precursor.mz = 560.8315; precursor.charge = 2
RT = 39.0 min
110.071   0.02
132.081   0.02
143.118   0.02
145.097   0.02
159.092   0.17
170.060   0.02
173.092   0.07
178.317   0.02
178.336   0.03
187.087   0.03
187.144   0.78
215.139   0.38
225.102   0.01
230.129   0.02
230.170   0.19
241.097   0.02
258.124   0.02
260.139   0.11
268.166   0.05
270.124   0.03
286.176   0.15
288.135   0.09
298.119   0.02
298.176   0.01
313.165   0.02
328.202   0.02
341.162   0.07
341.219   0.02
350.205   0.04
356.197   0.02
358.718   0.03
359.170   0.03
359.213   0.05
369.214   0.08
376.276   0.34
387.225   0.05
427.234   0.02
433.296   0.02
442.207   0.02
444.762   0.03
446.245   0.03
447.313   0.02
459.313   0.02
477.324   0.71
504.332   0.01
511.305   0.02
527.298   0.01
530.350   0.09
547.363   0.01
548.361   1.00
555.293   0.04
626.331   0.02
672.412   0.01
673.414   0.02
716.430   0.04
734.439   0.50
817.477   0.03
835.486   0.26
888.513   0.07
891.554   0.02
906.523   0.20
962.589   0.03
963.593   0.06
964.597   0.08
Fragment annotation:
376.276: y1
477.324: y2
548.361: y3
734.439: y4
835.486: y5
906.523: y6
215.139: b2
286.176: b3
387.225: b4
459.313: y2-H2O
530.350: y3-H2O
716.430: y4-H2O
358.718: y4-H2O^2
359.213: y4-NH3^2
817.477: y5-H2O
888.513: y6-H2O
444.762: y6-H2O^2
268.166: b3-H2O
369.214: b4-H2O
555.293: b5-H2O
626.331: b6-H2O
187.144: a2
145.097: internal AT-CO
173.092: internal AT
230.129: internal WA-CO
258.124: internal WA
260.139: internal TW-CO
270.124: internal TW-H2O
288.135: internal TW
341.162: internal ATW-H2O
359.170: internal ATW
159.092: imm. W
230.170: cleaved tag
Suggested sequence: TLATWATK[TMT6plex]
Probability correct: 0.99
Also possible: none
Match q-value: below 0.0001
Species: Homo sapiens
Residues the ladder does not order: T1-L2

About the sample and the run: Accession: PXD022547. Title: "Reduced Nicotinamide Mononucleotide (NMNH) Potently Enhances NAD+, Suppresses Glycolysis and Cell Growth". This one is from Homo sapiens. The sample: material: cultured cells. The protein sample was treated with trypsin for digestion. Instrument: Orbitrap Fusion Lumos; fragmentation: HCD.